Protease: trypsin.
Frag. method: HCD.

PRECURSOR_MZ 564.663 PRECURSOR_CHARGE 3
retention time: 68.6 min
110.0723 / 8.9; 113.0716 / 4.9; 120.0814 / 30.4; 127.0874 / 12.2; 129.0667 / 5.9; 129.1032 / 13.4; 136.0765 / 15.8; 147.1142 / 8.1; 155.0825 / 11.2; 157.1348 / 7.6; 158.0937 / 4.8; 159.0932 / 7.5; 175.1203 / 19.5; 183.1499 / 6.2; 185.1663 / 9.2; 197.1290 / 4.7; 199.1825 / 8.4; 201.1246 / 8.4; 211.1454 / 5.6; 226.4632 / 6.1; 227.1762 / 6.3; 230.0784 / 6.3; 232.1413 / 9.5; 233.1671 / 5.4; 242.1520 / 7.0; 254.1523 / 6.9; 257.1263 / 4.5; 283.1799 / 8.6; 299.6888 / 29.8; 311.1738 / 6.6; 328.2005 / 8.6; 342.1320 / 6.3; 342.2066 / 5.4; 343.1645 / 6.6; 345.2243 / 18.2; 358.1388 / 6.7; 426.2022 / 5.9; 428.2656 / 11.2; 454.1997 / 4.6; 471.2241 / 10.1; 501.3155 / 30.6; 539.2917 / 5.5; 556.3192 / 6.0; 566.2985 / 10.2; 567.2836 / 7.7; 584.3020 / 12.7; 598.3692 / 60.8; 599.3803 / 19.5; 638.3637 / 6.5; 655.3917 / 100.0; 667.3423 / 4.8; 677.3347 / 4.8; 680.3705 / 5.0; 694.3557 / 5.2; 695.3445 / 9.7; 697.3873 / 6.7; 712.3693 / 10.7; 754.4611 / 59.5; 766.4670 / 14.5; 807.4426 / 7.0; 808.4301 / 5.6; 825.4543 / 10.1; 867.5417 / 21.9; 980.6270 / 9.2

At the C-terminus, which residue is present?
Arginine, R.

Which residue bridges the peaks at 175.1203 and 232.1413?
Measured gap 57.0210 versus residue mass 57.0215: a match to glycine (G).

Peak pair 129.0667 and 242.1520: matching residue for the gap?
The residue mass of leucine or isoleucine (L/I) is 113.0841, which matches the gap of 113.0853.

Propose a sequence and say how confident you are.
GAIGANDLLIVGPGVLGR
Confidence: 99%
Alternatives: nothing close

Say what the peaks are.
127.0874: internal GP-CO | 129.0667: b2 | 155.0825: internal GP | 158.0937: y1-NH3 | 175.1203: y1 | 199.1825: internal LL-CO | 227.1762: internal LL | 230.0784: internal ND | 232.1413: y2 | 242.1520: b3 | 254.1523: internal VGP | 299.6888: y6^2+ | 311.1738: internal VGPG | 328.2005: y7^2+ | 342.2066: internal DLL | 343.1645: internal NDL | 345.2243: y3 | 358.1388: internal GAND | 501.3155: y5 | 598.3692: y6 | 638.3637: y7-NH3 | 655.3917: y7 | 694.3557: b8-H2O | 695.3445: b8-NH3 | 712.3693: b8 | 754.4611: y8 | 807.4426: b9-H2O | 808.4301: b9-NH3 | 825.4543: b9 | 867.5417: y9 | 980.6270: y10

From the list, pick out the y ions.
y1, y2, y3, y5, y6, y7, y8, y9 and y10.

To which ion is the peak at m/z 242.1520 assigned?
The peak at m/z 242.1520 belongs to b3, i.e. the first 3 residues (GAI), charge 1+.

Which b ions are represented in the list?
b2, b3, b8 and b9.